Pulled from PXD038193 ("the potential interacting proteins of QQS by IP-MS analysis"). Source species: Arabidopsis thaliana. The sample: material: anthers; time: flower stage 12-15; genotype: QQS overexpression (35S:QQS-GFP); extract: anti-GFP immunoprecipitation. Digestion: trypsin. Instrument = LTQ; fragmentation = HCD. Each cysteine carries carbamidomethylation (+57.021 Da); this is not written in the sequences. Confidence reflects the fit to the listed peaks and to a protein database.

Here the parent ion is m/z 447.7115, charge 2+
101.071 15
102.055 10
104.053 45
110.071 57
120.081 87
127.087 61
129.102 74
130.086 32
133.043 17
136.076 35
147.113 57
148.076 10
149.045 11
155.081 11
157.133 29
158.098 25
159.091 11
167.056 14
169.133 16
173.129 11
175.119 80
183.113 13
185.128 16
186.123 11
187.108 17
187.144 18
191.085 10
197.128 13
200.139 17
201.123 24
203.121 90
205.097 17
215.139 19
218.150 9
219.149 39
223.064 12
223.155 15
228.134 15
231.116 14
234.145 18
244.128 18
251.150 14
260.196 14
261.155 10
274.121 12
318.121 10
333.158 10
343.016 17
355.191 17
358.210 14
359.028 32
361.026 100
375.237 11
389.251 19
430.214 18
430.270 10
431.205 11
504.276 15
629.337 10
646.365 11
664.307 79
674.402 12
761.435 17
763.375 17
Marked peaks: y1 175.119, y3 389.251, y4 504.276, y5 664.307, y6 763.375, b2 231.116, y4-NH3++ 244.128, a2 203.121, Imm-M 104.053, Imm-C(cam) 133.043
Top candidate: MVCDTLR - 98%
Chemical formula: C35H63N11O12S2 | Monoisotopic mass: 893.4099 Da | Precursor error: -1.6 ppm | Backbone bonds with an ion: 5 of 6 | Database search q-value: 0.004 | Source protein: Phragmoplastin DRP1C (DRP1C, Q8LF21) | Protein positions: 536-542 | Organism: Arabidopsis thaliana | Cleavage: one end was not made by the enzyme | Order taken from the database: T5-L6